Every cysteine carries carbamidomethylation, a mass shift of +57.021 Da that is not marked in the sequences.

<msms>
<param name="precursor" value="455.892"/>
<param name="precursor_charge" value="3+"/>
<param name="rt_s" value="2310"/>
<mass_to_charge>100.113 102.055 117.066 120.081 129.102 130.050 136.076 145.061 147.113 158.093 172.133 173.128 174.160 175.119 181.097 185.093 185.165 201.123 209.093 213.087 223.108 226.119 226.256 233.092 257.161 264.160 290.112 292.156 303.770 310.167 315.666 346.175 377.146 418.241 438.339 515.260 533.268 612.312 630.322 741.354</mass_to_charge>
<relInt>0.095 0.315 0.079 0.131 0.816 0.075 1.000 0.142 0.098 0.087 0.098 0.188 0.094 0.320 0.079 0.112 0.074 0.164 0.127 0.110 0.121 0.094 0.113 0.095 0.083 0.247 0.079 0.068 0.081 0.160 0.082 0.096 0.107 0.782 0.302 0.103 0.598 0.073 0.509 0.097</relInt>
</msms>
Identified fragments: 136.076 = Y immonium; 418.241 = y4; 533.268 = y5; 630.322 = y6; 175.119 = y1; 102.055 = E immonium; 173.128 = internal SL-CO; 201.123 = internal SL; 145.061 = b2; 185.093 = internal PD-CO; 213.087 = internal PD; 377.146 = b4-H2O; 515.260 = y5-H2O; 741.354 = y7-H2O; 158.093 = y1-NH3; 257.161 = y2-NH3; 315.666 = y6^2; 290.112 = b3-H2O; 117.066 = a2; 612.312 = y6-H2O
Ranking:
1. GSYSLVEPDGSVR (90%)
Modifications: none
Explained intensity: 62%
Cleavages seen: 5 of 12
Observed mass: 1364.654 Da

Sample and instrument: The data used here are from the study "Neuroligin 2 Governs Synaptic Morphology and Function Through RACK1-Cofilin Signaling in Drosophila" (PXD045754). Sample: Drosophila melanogaster. Conditions of this sample: extract: affinity pull-down. The proteins had been digested by trypsin. Data were collected with HCD fragmentation on Q Exactive.